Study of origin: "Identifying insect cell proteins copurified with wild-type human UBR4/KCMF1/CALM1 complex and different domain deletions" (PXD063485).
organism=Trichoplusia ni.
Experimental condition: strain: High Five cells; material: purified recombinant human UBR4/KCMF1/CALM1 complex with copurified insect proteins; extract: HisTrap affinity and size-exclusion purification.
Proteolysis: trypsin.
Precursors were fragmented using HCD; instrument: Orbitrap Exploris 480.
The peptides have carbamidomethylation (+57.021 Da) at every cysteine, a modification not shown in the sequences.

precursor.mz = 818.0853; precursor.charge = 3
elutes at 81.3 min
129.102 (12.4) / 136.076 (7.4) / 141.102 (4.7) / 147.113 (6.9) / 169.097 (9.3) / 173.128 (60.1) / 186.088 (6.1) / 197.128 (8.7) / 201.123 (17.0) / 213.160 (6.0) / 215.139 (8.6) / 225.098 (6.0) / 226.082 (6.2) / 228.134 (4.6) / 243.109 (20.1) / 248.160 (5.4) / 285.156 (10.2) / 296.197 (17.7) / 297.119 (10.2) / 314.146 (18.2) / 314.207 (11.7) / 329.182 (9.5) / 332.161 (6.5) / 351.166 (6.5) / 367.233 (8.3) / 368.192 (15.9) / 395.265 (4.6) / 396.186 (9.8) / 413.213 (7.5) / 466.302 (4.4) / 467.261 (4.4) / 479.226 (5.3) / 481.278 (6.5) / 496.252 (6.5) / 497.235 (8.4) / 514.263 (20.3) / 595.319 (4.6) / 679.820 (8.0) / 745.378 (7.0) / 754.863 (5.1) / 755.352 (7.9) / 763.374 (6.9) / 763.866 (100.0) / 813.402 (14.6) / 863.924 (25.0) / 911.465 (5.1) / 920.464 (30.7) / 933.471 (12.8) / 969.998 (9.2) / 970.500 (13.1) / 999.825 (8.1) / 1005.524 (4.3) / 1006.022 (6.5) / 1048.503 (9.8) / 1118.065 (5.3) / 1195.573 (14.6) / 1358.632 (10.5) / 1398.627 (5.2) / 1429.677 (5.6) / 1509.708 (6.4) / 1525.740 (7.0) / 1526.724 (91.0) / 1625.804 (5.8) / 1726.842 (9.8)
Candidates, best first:
  TVQNAVITVPAYFN[+0.9840]DSQRQATK (prob. 0.98)
Cleavages seen: 15 of 21
Residues whose order the peaks leave open: T1-V2, D15-A20
Peak identities: 147.113 = y(1) | 248.160 = y(2) | 933.471 = y(8) | 1048.503 = y(9) | 1195.573 = y(10) | 1358.632 = y(11) | 679.820 = y(11)^2 | 1429.677 = y(12) | 1526.724 = y(13) | 763.866 = y(13)^2 | 1625.804 = y(14) | 813.402 = y(14)^2 | 1726.842 = y(15) | 863.924 = y(15)^2 | 920.464 = y(16)^2 | 969.998 = y(17)^2 | 1005.524 = y(18)^2 | 201.123 = b(2) | 329.182 = b(3) | 514.263 = b(5) | 129.102 = y(1)-H2O | 1509.708 = y(13)-NH3 | 754.863 = y(13)-H2O^2 | 755.352 = y(13)-NH3^2 | 911.465 = y(16)-H2O^2 | 1118.065 = y(20)-NH3^2 | 496.252 = b(5)-H2O | 497.235 = b(5)-NH3 | 595.319 = b(6)-H2O | 173.128 = a(2) | 141.102 = int PA-CO | 169.097 = int PA | 186.088 = int NA | 197.128 = int VP | 213.160 = int VI | 215.139 = int IT | 228.134 = int VQ | 243.109 = int QN | 285.156 = int NAV | 296.197 = int VIT-H2O | 314.146 = int QNA | 314.207 = int VIT | 332.161 = int PAY | 413.213 = int VQNA | 479.226 = int PAYF | 136.076 = Imm-Y | 970.500 = y(17)^2 13C | 1006.022 = y(18)^2 13C